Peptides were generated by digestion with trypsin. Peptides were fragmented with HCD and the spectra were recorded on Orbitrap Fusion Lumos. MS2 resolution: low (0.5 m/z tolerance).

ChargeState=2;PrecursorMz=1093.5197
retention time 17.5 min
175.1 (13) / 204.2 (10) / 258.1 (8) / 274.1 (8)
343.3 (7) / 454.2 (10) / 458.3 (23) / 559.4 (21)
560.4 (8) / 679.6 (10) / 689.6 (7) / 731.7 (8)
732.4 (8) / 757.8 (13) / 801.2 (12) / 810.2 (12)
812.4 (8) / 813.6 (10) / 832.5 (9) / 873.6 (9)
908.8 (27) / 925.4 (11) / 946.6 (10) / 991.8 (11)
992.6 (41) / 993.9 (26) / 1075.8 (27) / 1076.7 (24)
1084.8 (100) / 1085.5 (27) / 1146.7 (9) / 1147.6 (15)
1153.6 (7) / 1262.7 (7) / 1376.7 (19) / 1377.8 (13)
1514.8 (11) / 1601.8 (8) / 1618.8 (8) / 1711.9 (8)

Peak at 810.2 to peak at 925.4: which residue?
The interval measures 115.2 and matches aspartate (D), residue mass 115.0.

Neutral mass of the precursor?
2185.025 Da, the result of (m/z minus 1.00728) times 2.

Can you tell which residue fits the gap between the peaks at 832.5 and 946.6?
Subtraction gives 114.1, which matches the residue mass of asparagine (N) (114.0).

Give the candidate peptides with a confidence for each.
EAGLSQSHDDLSNTTATPSVR (confidence 99%)

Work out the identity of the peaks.
y1 +R at 175.1, y2 +V at 274.1, y5 +TPS at 559.4, y8 +TTA at 832.5, y9 +N at 946.6, y11 +LS at 1146.7, y13 +DD at 1376.7, y14(2+) +H at 757.8, y15(2+) +S at 801.2, y17(2+) +SQ at 908.8, y19(2+) +GL at 993.9, b3 +EAG at 258.1, b8 at 810.2, b9 +D at 925.4, b11 +DL at 1153.6, b5 or y4 at 458.3, p-H2O(2+) at 1084.8, y5 M+1 at 560.4, y13 M+1 at 1377.8

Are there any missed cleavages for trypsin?
None were missed.